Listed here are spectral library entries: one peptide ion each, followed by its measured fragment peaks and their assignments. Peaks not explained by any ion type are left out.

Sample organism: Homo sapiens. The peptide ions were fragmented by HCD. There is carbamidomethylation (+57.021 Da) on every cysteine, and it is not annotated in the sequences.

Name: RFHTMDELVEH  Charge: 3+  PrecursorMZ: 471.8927
156.078,999(y1) 110.072,611(H immonium) 441.239,578(b3) 459.203,428(b7^2)
271.647,421(b4^2) 394.681,339(b6^2) 267.110,335(y2-H2O) 741.346,303(y6)
465.891,294(precursor-H2O^3) 285.121,283(y2) 917.398,260(b7) 221.123,234(b3^2)
262.642,218(b4-H2O^2) 450.197,195(b7-H2O^2) 542.286,195(b4) 384.190,187(y3)
515.745,177(b8^2) 385.676,168(b6-H2O^2) 1030.484,158(b8) 245.078,139(internal-DE)
497.275,134(y4) 788.358,128(b6) 358.163,122(internal-DEL) 304.179,117(b2)
413.244,111(a3) 506.740,108(b8-H2O^2) 524.277,107(b4-H2O) 626.319,90(y5)
872.385,87(y7) 1012.465,72(b8-H2O) 899.388,71(b7-H2O) 673.326,63(b5)
276.185,62(a2) 608.305,48(y5-H2O) 376.119,47(internal-MDE) 457.231,46(internal-DELV)
1002.490,41(a8) 514.291,40(a4) 243.135,40(internal-EL) 217.083,39(internal-DE-CO)
337.169,37(b5^2) 423.228,37(b3-H2O) 247.076,37(internal-MD) 348.123,36(internal-TMD)
Reliability: 99%

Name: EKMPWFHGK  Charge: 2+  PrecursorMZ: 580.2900
771.400,999(y6) 386.205,691(y6^2) 341.195,315(y3) 488.267,282(y4)
159.093,257(W immonium) 129.103,253(y1-H2O) 674.345,210(y5) 110.072,173(H immonium)
451.723,145(y7^2) 204.136,139(y2) 120.082,120(F immonium) 130.088,115(y1-NH3)
902.446,78(y7) 147.114,67(y1) 187.109,65(y2-NH3)
Reliability: 90%